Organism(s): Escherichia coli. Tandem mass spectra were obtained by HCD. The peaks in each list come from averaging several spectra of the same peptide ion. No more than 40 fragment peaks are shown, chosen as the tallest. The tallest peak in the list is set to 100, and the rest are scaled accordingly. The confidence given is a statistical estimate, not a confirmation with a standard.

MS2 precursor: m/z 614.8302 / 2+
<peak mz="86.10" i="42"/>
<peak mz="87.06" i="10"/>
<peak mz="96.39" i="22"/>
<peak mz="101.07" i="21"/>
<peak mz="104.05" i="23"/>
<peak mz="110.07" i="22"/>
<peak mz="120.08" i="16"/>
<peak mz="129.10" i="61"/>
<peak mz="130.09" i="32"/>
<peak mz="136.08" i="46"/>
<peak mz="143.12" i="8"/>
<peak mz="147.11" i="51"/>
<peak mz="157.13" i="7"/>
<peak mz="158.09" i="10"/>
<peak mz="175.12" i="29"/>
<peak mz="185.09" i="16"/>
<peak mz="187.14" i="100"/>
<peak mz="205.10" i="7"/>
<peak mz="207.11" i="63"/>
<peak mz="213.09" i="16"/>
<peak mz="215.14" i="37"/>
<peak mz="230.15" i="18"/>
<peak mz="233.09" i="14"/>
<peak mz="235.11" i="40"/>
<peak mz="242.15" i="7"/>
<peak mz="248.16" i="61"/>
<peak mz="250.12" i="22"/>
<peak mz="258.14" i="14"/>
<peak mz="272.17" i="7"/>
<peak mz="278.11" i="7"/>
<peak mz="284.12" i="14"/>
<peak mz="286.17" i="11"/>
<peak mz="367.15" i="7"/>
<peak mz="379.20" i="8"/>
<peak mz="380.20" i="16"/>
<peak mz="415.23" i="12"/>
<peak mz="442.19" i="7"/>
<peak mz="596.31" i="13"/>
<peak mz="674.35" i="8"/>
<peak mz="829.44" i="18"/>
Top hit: TLANPN[+0.9840]ASAIQK
Certainty: probable
Chemical formula: C52H89N15O19; Intensity explained: 46%; Backbone bonds with an ion: 4 of 11
Assigned peaks:
<peak mz="86.10" i="42"/> <imm. L/I>
<peak mz="87.06" i="10"/> <imm. N>
<peak mz="96.39" i="22"/> <n/a>
<peak mz="101.07" i="21"/> <imm. Q>
<peak mz="104.05" i="23"/> <n/a>
<peak mz="110.07" i="22"/> <n/a>
<peak mz="120.08" i="16"/> <n/a>
<peak mz="129.10" i="61"/> <y_1-H2O>
<peak mz="130.09" i="32"/> <y_1-NH3>
<peak mz="136.08" i="46"/> <n/a>
<peak mz="143.12" i="8"/> <n/a>
<peak mz="147.11" i="51"/> <y_1>
<peak mz="157.13" i="7"/> <n/a>
<peak mz="158.09" i="10"/> <n/a>
<peak mz="175.12" i="29"/> <n/a>
<peak mz="185.09" i="16"/> <n/a>
<peak mz="187.14" i="100"/> <a_2>
<peak mz="205.10" i="7"/> <n/a>
<peak mz="207.11" i="63"/> <n/a>
<peak mz="213.09" i="16"/> <n/a>
<peak mz="215.14" i="37"/> <b_2>
<peak mz="230.15" i="18"/> <n/a>
<peak mz="233.09" i="14"/> <n/a>
<peak mz="235.11" i="40"/> <n/a>
<peak mz="242.15" i="7"/> <n/a>
<peak mz="248.16" i="61"/> <n/a>
<peak mz="250.12" i="22"/> <n/a>
<peak mz="258.14" i="14"/> <y_2-NH3>
<peak mz="272.17" i="7"/> <n/a>
<peak mz="278.11" i="7"/> <n/a>
<peak mz="284.12" i="14"/> <internal PN[+0.9840]A>
<peak mz="286.17" i="11"/> <b_3>
<peak mz="367.15" i="7"/> <n/a>
<peak mz="379.20" i="8"/> <n/a>
<peak mz="380.20" i="16"/> <n/a>
<peak mz="415.23" i="12"/> <y_8 2+>
<peak mz="442.19" i="7"/> <internal PN[+0.9840]ASA>
<peak mz="596.31" i="13"/> <n/a>
<peak mz="674.35" i="8"/> <n/a>
<peak mz="829.44" i="18"/> <y_8>